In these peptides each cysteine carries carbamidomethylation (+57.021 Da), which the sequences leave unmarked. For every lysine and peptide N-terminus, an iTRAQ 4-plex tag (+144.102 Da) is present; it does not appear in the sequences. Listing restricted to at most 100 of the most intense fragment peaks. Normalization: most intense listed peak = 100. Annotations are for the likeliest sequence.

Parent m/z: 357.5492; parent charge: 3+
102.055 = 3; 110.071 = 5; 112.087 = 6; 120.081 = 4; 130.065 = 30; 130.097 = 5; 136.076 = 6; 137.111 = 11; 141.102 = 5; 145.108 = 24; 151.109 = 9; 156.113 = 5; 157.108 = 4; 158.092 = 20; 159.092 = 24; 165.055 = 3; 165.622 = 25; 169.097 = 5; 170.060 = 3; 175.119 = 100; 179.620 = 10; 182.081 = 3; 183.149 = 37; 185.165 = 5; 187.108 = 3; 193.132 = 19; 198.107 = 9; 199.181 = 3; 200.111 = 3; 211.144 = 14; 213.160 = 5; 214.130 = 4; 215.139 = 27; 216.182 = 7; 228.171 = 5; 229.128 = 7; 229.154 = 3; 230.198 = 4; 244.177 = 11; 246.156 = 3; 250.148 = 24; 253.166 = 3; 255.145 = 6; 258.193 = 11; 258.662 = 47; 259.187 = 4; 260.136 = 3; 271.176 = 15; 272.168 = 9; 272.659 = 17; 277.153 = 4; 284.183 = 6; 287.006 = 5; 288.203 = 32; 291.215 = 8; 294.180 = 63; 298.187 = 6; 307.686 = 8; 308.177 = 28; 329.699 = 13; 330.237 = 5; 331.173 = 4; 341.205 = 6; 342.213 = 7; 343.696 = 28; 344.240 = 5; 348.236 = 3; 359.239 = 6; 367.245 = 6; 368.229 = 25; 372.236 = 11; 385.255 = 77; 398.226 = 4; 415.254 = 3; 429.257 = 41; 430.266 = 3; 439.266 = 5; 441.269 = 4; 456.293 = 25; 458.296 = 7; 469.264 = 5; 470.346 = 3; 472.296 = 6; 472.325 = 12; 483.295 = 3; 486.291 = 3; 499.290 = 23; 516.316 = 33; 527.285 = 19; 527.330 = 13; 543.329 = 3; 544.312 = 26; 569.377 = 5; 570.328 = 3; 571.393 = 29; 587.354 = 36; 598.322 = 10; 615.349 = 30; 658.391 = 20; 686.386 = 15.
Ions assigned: 175.119 -> y1 +R, 288.203 -> y2 +I, 385.255 -> y3 +P, 193.132 -> y3 2+, 456.293 -> y4 +A, 527.330 -> y5 +A, 151.109 -> b1 2+ +R, 179.620 -> b2 2+ +G, 544.312 -> b3 +W, 272.659 -> b3 2+, 615.349 -> b4 +A, 308.177 -> b4 2+, 686.386 -> b5 +A, 343.696 -> b5 2+, 157.108 -> y1-H2O, 158.092 -> y1-NH3, 271.176 -> y2-NH3, 367.245 -> y3-H2O, 368.229 -> y3-NH3, 439.266 -> y4-NH3, 341.205 -> b2-NH3, 527.285 -> b3-NH3, 598.322 -> b4-NH3, 330.237 -> a2, 516.316 -> a3, 587.354 -> a4, 658.391 -> a5, 141.102 -> internal-AP-CO, 169.097 -> internal-AP, 183.149 -> internal-PI-CO, 211.144 -> internal-PI, 112.087 -> imm. R-NH3, 159.092 -> imm. W, 145.108 -> cleaved tag
Possible peptides:
1. RGWAAPIR: 0.99
Formula: C46[13C]3H79N16[15N]O10
Monoisotopic mass: 1069.6267 Da
Error: -0.8 ppm
Cleavages seen: 7 of 7
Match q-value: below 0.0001
Precursor neutral mass: 1069.626 Da

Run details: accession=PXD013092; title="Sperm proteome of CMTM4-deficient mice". Sample origin: Mus musculus. Sample details: material: sperm; itraq mix: Cmtm4 knockout and wild type. The sample was digested using trypsin. These spectra were measured on Q Exactive.